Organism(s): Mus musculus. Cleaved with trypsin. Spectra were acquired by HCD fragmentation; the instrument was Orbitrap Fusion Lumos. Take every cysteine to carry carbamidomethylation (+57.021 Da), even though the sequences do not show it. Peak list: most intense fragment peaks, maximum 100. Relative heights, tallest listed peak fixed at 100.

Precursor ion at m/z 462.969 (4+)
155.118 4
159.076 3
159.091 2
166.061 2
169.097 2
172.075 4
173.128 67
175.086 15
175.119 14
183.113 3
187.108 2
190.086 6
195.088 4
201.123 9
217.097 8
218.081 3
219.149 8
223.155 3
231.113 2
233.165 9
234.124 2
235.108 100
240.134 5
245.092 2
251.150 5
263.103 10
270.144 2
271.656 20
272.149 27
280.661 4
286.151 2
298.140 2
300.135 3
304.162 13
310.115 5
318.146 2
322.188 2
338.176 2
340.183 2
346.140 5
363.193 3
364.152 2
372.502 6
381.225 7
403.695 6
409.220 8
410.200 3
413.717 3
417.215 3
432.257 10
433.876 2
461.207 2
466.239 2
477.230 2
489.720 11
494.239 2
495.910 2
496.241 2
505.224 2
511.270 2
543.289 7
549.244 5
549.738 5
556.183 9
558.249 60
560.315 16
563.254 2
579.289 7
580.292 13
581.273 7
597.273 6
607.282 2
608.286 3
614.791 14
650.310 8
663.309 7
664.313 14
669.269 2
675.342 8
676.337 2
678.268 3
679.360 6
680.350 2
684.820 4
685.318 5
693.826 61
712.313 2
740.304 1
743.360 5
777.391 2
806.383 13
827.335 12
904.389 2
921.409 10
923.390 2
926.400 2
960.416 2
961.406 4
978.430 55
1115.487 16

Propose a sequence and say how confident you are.
DFTVSALHGDMDQKER 99%

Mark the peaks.
internal SA (159.076), internal VS-H2O (169.097), internal TV-CO (173.128), y1 (175.119), internal TV-H2O (183.113), internal VS (187.108), internal HG (195.088), internal TV (201.123), internal LH-CO (223.155), a2 (235.108), b2-H2O (245.092), internal LH (251.150), b2 (263.103), y4-H2O++ (271.656), y4-NH3++ (272.149), y4++ (280.661), y2-H2O (286.151), y2 (304.162), internal HGD (310.115), internal ALH (322.188), y5++ (338.176), b3-H2O (346.140), b3 (364.152), y9+++ (372.502), y6++ (403.695), internal SALH (409.220), y10+++ (410.200), y3 (432.257), y11+++ (433.876), y7++ (461.207), y8++ (489.720), y13+++ (495.910), y13+++ 13C (496.241), y4-NH3 (543.289), y9-H2O++ (549.244), y9-NH3++ (549.738), y9++ (558.249), y4 (560.315), y10++ (614.791), y11++ (650.310), y5 (675.342), y12-H2O++ (684.820), y12-NH3++ (685.318), y12++ (693.826), y13++ (743.360), y6 (806.383), y7-NH3 (904.389), y7 (921.409), y8-H2O (960.416), y8-NH3 (961.406), y8 (978.430), y9 (1115.487)

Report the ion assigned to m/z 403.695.
Ion: y6++. m/z: 403.695. Corresponds to the last 6 residues (MDQKER), charge 2+.

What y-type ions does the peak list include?
y1, y2, y3, y4, y5, y6, y7, y8, y9, y10, y11, y12 and y13.

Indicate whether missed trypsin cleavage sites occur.
The peptide has 1, after K14.